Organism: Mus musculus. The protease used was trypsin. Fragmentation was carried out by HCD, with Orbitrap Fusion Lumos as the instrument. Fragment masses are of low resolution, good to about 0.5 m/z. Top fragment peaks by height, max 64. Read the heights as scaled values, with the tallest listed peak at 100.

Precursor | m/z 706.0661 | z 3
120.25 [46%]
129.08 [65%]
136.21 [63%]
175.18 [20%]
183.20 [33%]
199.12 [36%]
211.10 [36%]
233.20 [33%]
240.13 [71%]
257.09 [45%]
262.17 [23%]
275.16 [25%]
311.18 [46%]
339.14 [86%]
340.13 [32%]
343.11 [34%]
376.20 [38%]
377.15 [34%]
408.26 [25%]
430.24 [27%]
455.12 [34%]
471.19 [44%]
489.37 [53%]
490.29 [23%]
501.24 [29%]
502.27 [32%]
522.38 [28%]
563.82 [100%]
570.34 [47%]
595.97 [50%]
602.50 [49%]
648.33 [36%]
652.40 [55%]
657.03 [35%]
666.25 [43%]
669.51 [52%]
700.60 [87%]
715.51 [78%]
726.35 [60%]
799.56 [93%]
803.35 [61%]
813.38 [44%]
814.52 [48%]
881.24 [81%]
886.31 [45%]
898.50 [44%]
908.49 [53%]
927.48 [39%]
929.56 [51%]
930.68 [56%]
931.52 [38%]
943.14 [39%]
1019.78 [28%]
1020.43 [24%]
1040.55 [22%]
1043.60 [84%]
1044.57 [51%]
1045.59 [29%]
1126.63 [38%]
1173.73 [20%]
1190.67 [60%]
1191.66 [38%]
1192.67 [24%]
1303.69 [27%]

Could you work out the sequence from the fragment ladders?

From precursor m/z 706.0661 and charge 3+, the neutral mass comes to 2115.176 Da.

From the C-terminus, the y series, with water plus one proton (19.018) as its origin:
y2 275.16: +256.14 = perhaps K/Q + K/Q
y3 376.20: +101.04 = T
y4 489.37: +113.17 = L/I
y5 602.50: +113.13 = L/I
y6 715.51: +113.01 = L/I
y7 814.52: +99.01 = V
y8 929.56: +115.04 = D
y9 1043.60: +114.04 = N
y10 1190.67: +147.07 = F
y11 1303.69: +113.02 = L/I
The whole peptide (MH+) lies 812.49 above the last y ion, matching a gap, left open

The b series is read from the N-terminus and starts from a proton (1.007):
b2 257.09: +256.08 = perhaps K/Q + K/Q
b? 666.25: +409.16 = a gap, left open
b? 813.38: +147.13 = F

Combined: (256.08 Da)(409.16 Da)FLFNDVLLLT(256.14 Da). These steps give only the mass of each gap. Mass does not tell L from I, so L stands for either.

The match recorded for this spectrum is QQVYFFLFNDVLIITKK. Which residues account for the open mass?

256.08: QQ, 256.117 by calculation
409.16: VYF, 409.200 by calculation
256.14: KK, 256.190 by calculation
Its calculated mass is 2115.177 Da, and the precursor gives 2115.176.

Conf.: 99%
Fragment assignments: 129.08 y1-H2O | 136.21 imm(Y) | 257.09 b2 | 275.16 y2 | 376.20 y3 | 408.26 y7^2 | 489.37 y4 | 490.29 y4 isotope | 501.24 b4-H2O | 522.38 y9^2 | 595.97 y10^2 | 602.50 y5 | 648.33 b5-H2O | 652.40 y11^2 | 666.25 b5 | 715.51 y6 | 726.35 y12^2 | 799.56 y13^2 | 813.38 b6 | 814.52 y7 | 881.24 y14^2 | 929.56 y8 | 930.68 y15^2 | 1043.60 y9 | 1044.57 y9 isotope | 1173.73 y10-NH3 | 1190.67 y10 | 1191.66 y10 isotope | 1303.69 y11